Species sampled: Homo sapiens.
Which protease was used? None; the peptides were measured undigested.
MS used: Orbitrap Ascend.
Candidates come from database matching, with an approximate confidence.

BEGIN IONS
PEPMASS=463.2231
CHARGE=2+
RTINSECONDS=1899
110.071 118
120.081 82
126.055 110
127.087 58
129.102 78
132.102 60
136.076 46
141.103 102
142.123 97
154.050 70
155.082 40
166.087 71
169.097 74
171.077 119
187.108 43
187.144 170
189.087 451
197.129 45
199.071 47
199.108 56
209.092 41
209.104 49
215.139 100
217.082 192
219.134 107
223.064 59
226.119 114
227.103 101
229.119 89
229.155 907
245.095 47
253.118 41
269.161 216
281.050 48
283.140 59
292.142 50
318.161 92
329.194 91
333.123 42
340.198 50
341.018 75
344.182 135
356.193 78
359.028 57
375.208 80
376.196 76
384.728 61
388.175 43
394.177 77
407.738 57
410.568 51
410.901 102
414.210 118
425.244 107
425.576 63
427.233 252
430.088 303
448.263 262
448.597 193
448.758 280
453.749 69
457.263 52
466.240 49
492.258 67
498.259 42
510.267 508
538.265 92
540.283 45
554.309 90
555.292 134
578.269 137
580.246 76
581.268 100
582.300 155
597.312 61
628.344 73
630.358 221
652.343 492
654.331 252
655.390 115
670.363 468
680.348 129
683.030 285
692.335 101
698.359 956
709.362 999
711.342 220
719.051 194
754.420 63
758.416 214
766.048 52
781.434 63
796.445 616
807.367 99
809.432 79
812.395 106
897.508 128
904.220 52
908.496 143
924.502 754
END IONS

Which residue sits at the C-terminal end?
Leucine or isoleucine, i.e. L/I.

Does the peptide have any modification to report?
No, none to report.

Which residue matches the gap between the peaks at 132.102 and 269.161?
With a residue mass of 137.059, histidine (H) matches the gap of 137.059.

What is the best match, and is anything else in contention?
SEGPQSAHL
P(correct): 99%

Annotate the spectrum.
imm. H = 110.071; y1+ = 132.102; a2+ = 189.087; b2-H2O+ = 199.071; b2+ = 217.082; y2+ = 269.161; GPQ internal = 283.140; y6-NH3++ = 318.161; y3+ = 340.198; y4+ = 427.233; y5-NH3+ = 538.265; y5+ = 555.292; y6+ = 652.343; y7-NH3+ = 692.335; y7+ = 709.362

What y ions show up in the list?
y1, y2, y3, y4, y5, y6 and y7.

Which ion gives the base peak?
The m/z 709.362 peak is y7+, meaning the last 7 residues (GPQSAHL), charge 1+.